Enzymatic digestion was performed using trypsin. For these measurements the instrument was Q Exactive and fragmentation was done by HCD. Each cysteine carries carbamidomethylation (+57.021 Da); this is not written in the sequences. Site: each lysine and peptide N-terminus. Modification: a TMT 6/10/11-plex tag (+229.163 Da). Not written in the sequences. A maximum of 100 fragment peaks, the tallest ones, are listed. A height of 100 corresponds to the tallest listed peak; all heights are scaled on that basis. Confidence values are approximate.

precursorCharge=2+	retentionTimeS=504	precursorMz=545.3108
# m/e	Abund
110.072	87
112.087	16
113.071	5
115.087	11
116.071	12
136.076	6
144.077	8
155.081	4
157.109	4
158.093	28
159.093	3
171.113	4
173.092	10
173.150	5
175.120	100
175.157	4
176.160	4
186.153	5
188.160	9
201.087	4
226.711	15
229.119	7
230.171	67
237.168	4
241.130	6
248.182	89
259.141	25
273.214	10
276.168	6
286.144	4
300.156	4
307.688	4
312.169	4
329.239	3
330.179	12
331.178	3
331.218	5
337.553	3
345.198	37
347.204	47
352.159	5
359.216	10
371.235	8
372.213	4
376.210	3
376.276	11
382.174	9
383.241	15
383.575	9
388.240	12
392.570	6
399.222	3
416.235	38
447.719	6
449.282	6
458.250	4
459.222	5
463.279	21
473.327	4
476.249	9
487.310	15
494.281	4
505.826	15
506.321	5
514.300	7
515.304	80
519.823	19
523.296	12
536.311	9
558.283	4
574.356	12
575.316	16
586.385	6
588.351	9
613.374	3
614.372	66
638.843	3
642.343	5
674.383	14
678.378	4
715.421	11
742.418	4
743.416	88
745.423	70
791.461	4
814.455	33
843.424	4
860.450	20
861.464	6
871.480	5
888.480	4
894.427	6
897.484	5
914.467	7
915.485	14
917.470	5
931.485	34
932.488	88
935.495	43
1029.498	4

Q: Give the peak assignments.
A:
* 175.12 = y1
* 743.42 = b5
* 515.30 = b3
* 745.42 = y7
* 230.17 = tag ion
* 614.37 = b4
* 347.20 = y3
* 416.24 = b2
* 345.20 = b1
* 814.46 = b6
* 158.09 = y1-NH3
* 259.14 = y2-NH3
* 112.09 = immonium R-NH3
* 575.32 = y5
* 487.31 = a3
* 674.38 = y6
* 388.24 = a2
* 330.18 = y3-NH3
* 715.42 = a5
* 173.09 = int. AT
* 476.25 = y4
* 229.12 = int. VE
* 276.17 = y2
* 586.39 = a4
* 459.22 = y4-NH3
* 897.48 = b7-H2O
* 201.09 = int. EA
* 300.16 = int. VEA
* 171.11 = int. AV
* 157.11 = y1-H2O
* 155.08 = int. AT-H2O
* 159.09 = y1-NH3 isotope
* 331.18 = y3-NH3 isotope
* 399.22 = int. AVVE

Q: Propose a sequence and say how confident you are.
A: DAVVEATR
Confidence: 90%

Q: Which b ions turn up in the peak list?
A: b1, b2, b3, b4, b5 and b6.

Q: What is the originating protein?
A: Glutathione S-transferase U7 (GSTU7, Q9ZW24), residues 126 to 133 (other genes whose proteins hold it: 3).

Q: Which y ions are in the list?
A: y1, y2, y3, y4, y5, y6 and y7.

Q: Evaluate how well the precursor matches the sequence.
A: Calc. m/z 545.3087, error +3.8 ppm.